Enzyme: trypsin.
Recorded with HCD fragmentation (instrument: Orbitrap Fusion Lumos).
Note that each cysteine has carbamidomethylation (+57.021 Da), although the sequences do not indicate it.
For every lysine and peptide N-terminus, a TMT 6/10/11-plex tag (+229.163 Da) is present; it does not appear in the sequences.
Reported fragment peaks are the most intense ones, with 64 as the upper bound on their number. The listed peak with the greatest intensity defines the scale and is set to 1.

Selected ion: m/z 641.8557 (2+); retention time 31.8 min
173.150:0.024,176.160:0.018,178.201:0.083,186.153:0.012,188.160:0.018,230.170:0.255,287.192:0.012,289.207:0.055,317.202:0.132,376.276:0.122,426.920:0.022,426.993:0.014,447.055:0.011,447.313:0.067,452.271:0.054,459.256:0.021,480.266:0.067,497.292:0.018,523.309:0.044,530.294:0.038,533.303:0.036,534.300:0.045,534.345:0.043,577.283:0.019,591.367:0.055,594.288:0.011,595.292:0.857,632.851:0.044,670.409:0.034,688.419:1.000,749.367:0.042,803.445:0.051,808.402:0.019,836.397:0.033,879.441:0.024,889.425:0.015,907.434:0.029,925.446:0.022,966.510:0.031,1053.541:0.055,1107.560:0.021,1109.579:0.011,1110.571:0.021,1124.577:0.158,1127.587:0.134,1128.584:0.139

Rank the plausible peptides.
- SYDPGSAK | near certain

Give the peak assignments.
[(376.276, "y1 +K"), (447.313, "y2 +A"), (534.345, "y3 +S"), (591.367, "y4 +G"), (688.419, "y5 +P"), (803.445, "y6 +D"), (966.510, "y7 +Y"), (317.202, "b1 +S"), (480.266, "b2 +Y"), (595.292, "b3 +D"), (749.367, "b5 +PG"), (836.397, "b6 +S"), (907.434, "b7 +A"), (670.409, "y5-H2O"), (577.283, "b3-H2O"), (889.425, "b7-H2O"), (289.207, "a1"), (452.271, "a2"), (808.402, "a6"), (879.441, "a7"), (632.851, "precursor-H2O²⁺"), (230.170, "intact tag")]